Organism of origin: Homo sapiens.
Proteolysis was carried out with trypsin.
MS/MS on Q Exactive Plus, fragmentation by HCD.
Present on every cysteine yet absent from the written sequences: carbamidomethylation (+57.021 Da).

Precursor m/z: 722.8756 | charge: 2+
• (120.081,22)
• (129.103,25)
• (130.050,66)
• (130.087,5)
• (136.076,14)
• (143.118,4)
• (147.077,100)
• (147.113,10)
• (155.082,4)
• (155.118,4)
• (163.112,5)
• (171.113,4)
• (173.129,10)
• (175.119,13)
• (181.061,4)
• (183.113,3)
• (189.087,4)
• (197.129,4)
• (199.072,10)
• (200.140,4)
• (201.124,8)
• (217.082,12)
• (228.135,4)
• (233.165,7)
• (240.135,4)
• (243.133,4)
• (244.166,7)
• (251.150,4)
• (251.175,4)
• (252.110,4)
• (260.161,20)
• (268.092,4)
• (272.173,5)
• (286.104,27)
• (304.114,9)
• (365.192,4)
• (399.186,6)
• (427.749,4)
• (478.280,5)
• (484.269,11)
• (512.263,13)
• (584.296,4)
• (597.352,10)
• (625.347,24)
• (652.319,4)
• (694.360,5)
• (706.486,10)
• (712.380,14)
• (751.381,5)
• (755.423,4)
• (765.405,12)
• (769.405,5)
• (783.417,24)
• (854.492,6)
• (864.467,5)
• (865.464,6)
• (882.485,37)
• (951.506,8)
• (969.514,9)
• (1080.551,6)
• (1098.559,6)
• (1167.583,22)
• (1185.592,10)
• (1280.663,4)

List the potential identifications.
1) LFNHLSAVSESIQ | 99%

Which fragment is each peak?
- y1, 147.08
- y1-NH3, 130.05
- b8, 882.49
- internal SES-H2O, 286.10
- b5, 625.35
- b7, 783.42
- b11-H2O, 1167.58
- immonium F, 120.08
- y2, 260.16
- b6, 712.38
- b4, 512.26
- b7-H2O, 765.41
- internal SE, 217.08
- a4, 484.27
- a5, 597.35
- internal LS-CO, 173.13
- b11, 1185.59
- internal SE-H2O, 199.07
- internal SES, 304.11
- b9, 969.51
- internal LS, 201.12
- b9-H2O, 951.51
- a2, 233.17
- a8, 854.49
- b8-NH3, 865.46
- b10, 1098.56
- b10-H2O, 1080.55
- b8-H2O, 864.47
- internal AV-CO, 143.12
- internal HL, 251.15
- y2-NH3, 243.13
- internal NH, 252.11
- internal SE-CO, 189.09
- b12-H2O, 1280.66
- internal AV, 171.11
- a7, 755.42
- b11-H2O^2+, 584.30
- internal NHL, 365.19
- internal LS-H2O, 183.11

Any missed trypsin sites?
Zero missed sites.

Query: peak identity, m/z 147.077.
m/z 147.077 is assigned as y1, that is, the last residue (Q), charge 1+.

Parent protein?
Adenylyl cyclase-associated protein 1 (CAP1, Q01518), residues 127 to 139.